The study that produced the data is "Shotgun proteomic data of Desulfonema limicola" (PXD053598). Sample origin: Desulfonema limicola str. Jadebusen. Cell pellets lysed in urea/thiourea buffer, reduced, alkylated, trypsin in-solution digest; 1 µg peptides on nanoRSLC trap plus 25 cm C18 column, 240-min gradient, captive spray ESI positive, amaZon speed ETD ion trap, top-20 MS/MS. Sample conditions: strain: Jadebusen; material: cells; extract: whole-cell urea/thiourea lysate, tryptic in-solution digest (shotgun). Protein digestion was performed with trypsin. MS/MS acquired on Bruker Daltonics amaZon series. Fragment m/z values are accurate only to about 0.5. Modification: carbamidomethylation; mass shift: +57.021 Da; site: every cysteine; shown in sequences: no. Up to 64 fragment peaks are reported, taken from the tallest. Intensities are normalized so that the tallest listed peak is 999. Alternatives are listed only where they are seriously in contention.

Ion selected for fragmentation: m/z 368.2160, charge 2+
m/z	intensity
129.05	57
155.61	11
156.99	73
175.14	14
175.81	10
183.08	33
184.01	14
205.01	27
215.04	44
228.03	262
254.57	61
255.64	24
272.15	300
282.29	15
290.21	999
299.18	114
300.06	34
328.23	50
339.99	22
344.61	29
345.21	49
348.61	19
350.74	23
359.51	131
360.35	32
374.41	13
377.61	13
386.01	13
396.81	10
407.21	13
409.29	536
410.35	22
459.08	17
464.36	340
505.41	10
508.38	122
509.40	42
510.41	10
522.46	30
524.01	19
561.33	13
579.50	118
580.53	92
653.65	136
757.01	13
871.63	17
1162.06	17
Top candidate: GVAVHPR
Confidence: 99%
PTMs: none
Monoisotopic mass: 734.4188 Da
Explained intensity: 77%
Backbone bonds with an ion: 6 of 6
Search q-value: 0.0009
Protein: Quinone interacting membrane bound oxidoreductase, subunit B (qmoB, A0A975GFQ6)
Species: Desulfonema limicola
Neutral mass: 734.417 Da
Peaks accounted for:
129.05	57	a2
155.61	11	unknown
156.99	73	unknown
175.14	14	y1
175.81	10	unknown
183.08	33	unknown
184.01	14	unknown
205.01	27	unknown
215.04	44	unknown
228.03	262	b3
254.57	61	y4(2+)
255.64	24	unknown
272.15	300	y2
282.29	15	unknown
290.21	999	y5(2+)
299.18	114	a4
300.06	34	unknown
328.23	50	unknown
339.99	22	y6(2+)
344.61	29	unknown
345.21	49	unknown
348.61	19	unknown
350.74	23	unknown
359.51	131	p-H2O(2+)
360.35	32	unknown
374.41	13	unknown
377.61	13	unknown
386.01	13	unknown
396.81	10	unknown
407.21	13	unknown
409.29	536	y3
410.35	22	y3 iso1
459.08	17	unknown
464.36	340	b5
505.41	10	unknown
508.38	122	y4
509.40	42	y4 iso1
510.41	10	unknown
522.46	30	unknown
524.01	19	unknown
561.33	13	unknown
579.50	118	y5
580.53	92	unknown
653.65	136	unknown
757.01	13	unknown
871.63	17	unknown
1162.06	17	unknown